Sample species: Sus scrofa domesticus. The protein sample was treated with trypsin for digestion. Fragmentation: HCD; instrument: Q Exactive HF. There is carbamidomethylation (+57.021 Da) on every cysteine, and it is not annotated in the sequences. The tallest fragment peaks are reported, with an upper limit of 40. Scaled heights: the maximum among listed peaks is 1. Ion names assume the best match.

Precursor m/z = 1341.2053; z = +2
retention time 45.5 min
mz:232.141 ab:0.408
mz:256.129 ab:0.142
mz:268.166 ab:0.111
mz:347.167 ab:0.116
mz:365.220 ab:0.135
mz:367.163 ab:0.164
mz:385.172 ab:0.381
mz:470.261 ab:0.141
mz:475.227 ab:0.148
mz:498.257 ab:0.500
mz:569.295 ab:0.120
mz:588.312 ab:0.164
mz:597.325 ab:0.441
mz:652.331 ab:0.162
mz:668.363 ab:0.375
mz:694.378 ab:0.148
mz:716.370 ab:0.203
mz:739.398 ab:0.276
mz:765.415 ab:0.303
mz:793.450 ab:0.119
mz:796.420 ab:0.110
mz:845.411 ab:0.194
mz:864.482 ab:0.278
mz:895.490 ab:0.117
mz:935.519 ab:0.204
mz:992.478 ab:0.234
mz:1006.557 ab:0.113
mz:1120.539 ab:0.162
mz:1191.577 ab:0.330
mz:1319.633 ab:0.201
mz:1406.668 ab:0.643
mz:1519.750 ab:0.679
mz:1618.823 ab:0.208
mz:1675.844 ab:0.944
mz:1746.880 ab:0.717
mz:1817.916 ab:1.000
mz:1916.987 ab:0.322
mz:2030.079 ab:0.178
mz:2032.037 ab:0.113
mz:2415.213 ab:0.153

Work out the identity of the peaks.
| m/z | ion |
|---|---|
| 1817.916 | y17 |
| 1675.844 | y15 |
| 1746.880 | y16 |
| 1519.750 | y13 |
| 1406.668 | y12 |
| 498.257 | PASEL internal |
| 597.325 | PASELV internal |
| 232.141 | y2 |
| 385.172 | PASE internal |
| 1191.577 | y10 |
| 1916.987 | y18 |
| 765.415 | b8 |
| 864.482 | b9 |
| 992.478 | y8 |
| 1618.823 | y14 |
| 935.519 | b10 |
| 716.370 | y6 |
| 1319.633 | y11 |
| 845.411 | y7 |
| 2030.079 | y19 |
| 588.312 | y5 |
| 652.331 | b7 |
| 1120.539 | y9 |
| 475.227 | y4 |
| 256.129 | PAS internal |
| 365.220 | b4 |
| 347.167 | y3 |
| 1006.557 | b11 |
| 268.166 | b3 |

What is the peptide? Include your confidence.
APVPASELVAAGVLSQAQFEQLQDGR (confidence 99%)

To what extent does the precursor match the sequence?
Computed m/z 1341.1983, giving +5.2 ppm error.

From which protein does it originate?
Plectin (A0A8D0NHE9), residues 4069 to 4094 (not unique: other genes encoding it, 28).

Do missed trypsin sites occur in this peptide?
It has none.

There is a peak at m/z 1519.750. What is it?
The signal at m/z 1519.750 corresponds to y13, namely the last 13 residues (LSQAQFEQLQDGR), charge 1+.